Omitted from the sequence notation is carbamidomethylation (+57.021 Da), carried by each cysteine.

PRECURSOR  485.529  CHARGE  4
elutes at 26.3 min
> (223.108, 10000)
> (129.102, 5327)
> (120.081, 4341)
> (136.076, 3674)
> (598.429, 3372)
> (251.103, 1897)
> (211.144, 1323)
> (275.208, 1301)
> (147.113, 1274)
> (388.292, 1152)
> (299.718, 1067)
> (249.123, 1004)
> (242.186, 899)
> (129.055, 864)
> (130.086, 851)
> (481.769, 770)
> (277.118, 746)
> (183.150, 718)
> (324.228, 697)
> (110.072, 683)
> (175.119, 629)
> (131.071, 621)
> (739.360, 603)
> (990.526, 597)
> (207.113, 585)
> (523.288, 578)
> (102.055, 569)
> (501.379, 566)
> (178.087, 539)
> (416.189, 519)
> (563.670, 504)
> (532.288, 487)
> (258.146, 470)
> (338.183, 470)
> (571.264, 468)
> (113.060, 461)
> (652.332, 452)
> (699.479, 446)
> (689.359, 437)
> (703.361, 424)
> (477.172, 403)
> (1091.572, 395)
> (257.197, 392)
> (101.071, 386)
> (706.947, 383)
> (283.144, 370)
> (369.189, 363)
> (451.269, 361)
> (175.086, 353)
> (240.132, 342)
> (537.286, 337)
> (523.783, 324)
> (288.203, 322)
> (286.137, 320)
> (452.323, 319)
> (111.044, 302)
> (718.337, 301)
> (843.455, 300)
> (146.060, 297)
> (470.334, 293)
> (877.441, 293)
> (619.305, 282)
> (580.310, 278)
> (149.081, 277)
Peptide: SYFEKSKEQLTPLIKK [0.99]
Modified residues: none
Molecular formula: C90H147N21O26
Calculated mass: 1938.0826 Da
Matched intensity: 73%
Bonds covered: 8 of 15
From protein: Apolipoprotein A-II (APOA2, P02652)
Observed mass: 1938.087 Da
Fragment assignments:
mz,ion
147.113,y1 +K
275.208,y2 +K
388.292,y3 +I
501.379,y4 +L
598.429,y5 +P
299.718,y5²⁺
699.479,y6 +T
706.947,y12²⁺
563.670,y14³⁺ +FE
251.103,b2 +SY
129.102,y1-H2O
130.086,y1-NH3
257.197,y2-H2O
223.108,a2
183.150,int PL-CO
211.144,int PL
240.132,int EK-H2O
242.186,int IK
249.123,int FE-CO
258.146,int EK
277.118,int FE
324.228,int PLI
452.323,int PLIK
101.071,immonium Q
102.055,immonium E
120.081,immonium F
136.076,immonium Y

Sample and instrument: Source species: Homo sapiens. Sample conditions: material: high density lipoprotein (HDL) particles; clinical group: healthy control; fraction: SCX salt step 200 mM; method: 2D SCX/RP LC-MS/MS, Q Exactive. The peptides result from digestion with trypsin. Precursor fragmentation: HCD.